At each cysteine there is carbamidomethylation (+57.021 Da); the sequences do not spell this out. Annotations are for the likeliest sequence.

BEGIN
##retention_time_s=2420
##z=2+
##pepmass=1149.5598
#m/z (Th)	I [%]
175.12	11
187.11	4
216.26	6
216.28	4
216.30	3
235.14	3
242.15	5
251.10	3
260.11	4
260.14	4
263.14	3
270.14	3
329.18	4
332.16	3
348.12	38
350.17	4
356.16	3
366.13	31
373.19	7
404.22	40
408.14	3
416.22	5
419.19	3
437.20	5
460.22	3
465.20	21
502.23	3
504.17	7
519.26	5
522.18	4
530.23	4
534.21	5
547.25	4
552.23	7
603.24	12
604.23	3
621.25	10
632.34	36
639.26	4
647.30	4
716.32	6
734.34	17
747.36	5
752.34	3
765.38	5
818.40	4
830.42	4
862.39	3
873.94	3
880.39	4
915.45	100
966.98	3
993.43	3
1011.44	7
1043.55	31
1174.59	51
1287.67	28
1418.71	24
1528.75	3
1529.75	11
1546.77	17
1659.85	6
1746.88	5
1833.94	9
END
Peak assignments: y1 175.12, int(VS) 187.11, int(YV-28) 235.14, int(IQ) 242.15, int(SY) 251.10, int(QM) 260.11, int(MK) 260.14, int(YV) 263.14, int(SIQ) 329.18, int(SYV-18) 332.16, b3-18 348.12, int(SYV) 350.17, b3 366.13, int(IQM) 373.19, y4 404.22, int(SSIQ) 416.22, a4 437.20, int(SIQM) 460.22, b4 465.20, y5-17 502.23, y5 519.26, b5-18 534.21, b5 552.23, b6-18 621.25, y6 632.34, b6 639.26, b7-18 734.34, y7 747.36, b7 752.34, y14-17^2 765.38, y8 818.40, y15^2 830.42, b8-18 862.39, y16^2 873.94, y9 915.45, y18^2 966.98, b9-18 993.43, b9 1011.44, y10 1043.55, y11 1174.59, y12 1287.67, y13 1418.71, y14-18 1528.75, y14-17 1529.75, y14 1546.77, y15 1659.85, y16 1746.88, y17 1833.94
Proposed peptides:
* DSYVSSIQMIMKPADLDSAAR [99%]
PTMs: none; Formula: C97H160N26O34S2; Bond coverage: 16 of 20

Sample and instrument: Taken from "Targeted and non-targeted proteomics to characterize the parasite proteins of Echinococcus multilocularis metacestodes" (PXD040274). In terms of species, the sample is from Echinococcus multilocularis. Sample details: material: metacestode vesicle tissue; method: nanoLC C18, Q Exactive, data-dependent label-free. The peptides result from digestion with trypsin. Fragmentation was done with HCD.